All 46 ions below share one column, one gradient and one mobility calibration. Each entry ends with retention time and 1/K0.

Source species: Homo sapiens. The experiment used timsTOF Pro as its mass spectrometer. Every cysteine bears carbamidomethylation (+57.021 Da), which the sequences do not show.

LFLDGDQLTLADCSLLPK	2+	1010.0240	94.8	1.199
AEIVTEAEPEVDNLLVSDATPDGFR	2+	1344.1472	86.6	1.349
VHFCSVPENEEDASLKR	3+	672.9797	36.2	0.928
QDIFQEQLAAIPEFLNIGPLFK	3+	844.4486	112.2	1.107
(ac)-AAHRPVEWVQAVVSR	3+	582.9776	61.2	0.834
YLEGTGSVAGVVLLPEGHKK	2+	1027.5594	55.5	1.361
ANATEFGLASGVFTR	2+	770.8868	67.9	1.063
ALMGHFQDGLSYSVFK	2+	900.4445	68.7	1.142
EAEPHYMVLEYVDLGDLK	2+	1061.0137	84.1	1.238
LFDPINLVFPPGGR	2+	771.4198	99.7	1.006
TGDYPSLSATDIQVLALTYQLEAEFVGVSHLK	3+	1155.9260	112.2	1.290
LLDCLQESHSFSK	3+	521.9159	44.8	0.820
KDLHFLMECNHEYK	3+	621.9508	35.8	0.908
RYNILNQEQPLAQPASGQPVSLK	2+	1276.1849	57.8	1.312
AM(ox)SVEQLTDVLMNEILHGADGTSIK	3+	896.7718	105.4	1.102
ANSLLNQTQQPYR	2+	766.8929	39.7	1.017
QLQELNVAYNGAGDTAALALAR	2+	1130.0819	74.6	1.277
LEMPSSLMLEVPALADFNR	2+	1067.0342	104.3	1.220
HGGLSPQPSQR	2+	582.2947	11.9	0.875
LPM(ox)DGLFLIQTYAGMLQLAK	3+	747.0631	108.4	0.983
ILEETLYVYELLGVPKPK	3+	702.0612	94.5	0.948
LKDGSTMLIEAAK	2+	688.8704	39.8	1.014
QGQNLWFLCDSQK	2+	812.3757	67.1	1.069
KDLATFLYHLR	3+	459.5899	57.6	0.802
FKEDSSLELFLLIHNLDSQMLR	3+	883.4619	102.4	1.129
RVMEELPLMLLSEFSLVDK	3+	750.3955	107.3	0.920
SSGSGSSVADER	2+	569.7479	4.8	0.872
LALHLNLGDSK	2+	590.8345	47.0	0.937
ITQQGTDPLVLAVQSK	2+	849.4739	59.4	1.094
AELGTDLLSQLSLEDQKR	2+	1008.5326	75.2	1.274
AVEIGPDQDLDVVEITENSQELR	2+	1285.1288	81.6	1.331
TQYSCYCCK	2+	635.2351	21.0	0.914
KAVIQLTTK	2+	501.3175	25.6	0.846
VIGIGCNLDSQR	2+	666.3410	44.2	0.979
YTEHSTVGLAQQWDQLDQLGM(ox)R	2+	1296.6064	68.1	1.315
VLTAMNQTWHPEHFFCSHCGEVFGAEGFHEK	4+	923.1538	66.6	1.116
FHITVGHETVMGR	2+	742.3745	40.9	1.090
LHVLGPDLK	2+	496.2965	39.7	0.868
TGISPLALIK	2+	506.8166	69.1	0.852
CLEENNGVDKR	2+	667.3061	14.6	0.965
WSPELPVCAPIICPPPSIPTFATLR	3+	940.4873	104.4	1.016
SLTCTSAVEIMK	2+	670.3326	49.4	0.977
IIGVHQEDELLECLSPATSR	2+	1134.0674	70.6	1.249
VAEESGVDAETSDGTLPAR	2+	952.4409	39.6	1.112
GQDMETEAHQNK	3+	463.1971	7.9	0.760
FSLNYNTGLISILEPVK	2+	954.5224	98.9	1.160